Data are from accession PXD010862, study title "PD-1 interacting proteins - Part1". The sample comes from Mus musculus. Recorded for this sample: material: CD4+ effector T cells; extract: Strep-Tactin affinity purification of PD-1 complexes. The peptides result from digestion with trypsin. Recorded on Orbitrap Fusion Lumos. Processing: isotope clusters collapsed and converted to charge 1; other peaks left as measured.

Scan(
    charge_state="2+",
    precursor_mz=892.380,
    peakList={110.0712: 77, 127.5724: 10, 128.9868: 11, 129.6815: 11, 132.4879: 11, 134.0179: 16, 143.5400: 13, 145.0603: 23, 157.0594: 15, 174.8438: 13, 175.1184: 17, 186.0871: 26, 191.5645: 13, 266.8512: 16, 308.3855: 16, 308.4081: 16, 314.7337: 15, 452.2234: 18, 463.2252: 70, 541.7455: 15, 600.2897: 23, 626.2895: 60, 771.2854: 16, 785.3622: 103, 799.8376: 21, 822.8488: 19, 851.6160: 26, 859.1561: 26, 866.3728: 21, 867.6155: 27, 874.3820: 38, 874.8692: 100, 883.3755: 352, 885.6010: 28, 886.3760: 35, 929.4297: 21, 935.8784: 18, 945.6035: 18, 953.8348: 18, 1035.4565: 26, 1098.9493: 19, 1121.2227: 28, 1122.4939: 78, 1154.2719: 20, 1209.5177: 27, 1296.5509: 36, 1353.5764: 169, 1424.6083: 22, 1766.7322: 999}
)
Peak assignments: 175.1184 (y1 +R), 463.2252 (y5), 600.2897 (y6 +H), 785.3622 (y8 +GQ), 1035.4565 (y10 +SY), 1122.4939 (y11 +S), 1209.5177 (y12 +S), 1296.5509 (y13 +S), 1353.5764 (y14 +G), 1424.6083 (y15 +A), 799.8376 (y17^2 +SS), 186.0871 (b2 +QG), 883.3755 (precursor-H2O^2), 110.0712 (H immonium)
ID: QGSSAGSSSSYGQHGSGSR (high)
Elemental formula: C68H106N26O31 | Matched intensity: 37% | Cleavages seen: 11 of 18 | Protein: Hornerin (HRNR, Q86YZ3) | Protein positions: 507-525 | Taxon: Homo sapiens